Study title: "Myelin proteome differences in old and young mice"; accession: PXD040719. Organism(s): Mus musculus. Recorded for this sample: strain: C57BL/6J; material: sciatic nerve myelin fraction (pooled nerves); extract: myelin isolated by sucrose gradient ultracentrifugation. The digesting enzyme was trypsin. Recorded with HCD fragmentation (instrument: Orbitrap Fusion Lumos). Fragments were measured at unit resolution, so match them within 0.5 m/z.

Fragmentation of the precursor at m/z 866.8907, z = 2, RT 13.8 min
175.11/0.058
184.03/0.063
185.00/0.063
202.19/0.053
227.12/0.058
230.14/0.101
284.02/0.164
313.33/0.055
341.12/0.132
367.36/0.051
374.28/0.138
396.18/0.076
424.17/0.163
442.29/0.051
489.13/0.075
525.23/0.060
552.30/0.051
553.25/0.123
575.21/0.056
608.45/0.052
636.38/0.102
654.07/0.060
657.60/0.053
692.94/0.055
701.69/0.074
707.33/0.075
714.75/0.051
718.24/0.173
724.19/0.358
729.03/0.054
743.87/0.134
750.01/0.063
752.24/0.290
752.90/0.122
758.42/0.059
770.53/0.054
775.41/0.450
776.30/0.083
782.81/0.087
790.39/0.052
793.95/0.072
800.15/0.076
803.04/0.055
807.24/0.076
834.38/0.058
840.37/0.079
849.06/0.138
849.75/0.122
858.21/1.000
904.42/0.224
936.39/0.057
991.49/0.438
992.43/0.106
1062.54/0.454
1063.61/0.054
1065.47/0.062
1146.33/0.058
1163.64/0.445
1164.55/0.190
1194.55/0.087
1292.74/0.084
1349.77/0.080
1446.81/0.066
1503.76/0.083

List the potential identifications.
QTGPGETASEGGTADQAR
Confidence: confident, 99%

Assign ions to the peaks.
- 175.11: y1
- 202.19: a2
- 230.14: b2
- 374.28: y3
- 424.17: b5-17
- 552.30: b6-18
- 553.25: b6-17
- 718.24: y7
- 724.19: y15^2
- 752.24: y16^2
- 758.42: y8-17
- 775.41: y8
- 776.30: y8 M+1
- 793.95: y17-18^2
- 803.04: y17^2
- 858.21: prec-18^2
- 904.42: y9
- 991.49: y10
- 992.43: y10 M+1
- 1062.54: y11
- 1063.61: y11 M+1
- 1163.64: y12
- 1164.55: y12 M+1
- 1292.74: y13
- 1349.77: y14
- 1446.81: y15
- 1503.76: y16

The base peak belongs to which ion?
mz=858.21; ion=prec-18^2; description=the whole peptide after loss of water

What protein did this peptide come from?
Cystin 1 (Cys1, A0A0R4J216), residues 22 to 39.

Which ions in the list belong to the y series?
y1, y3, y7, y8, y9, y10, y11, y12, y13, y14, y15, y16 and y17.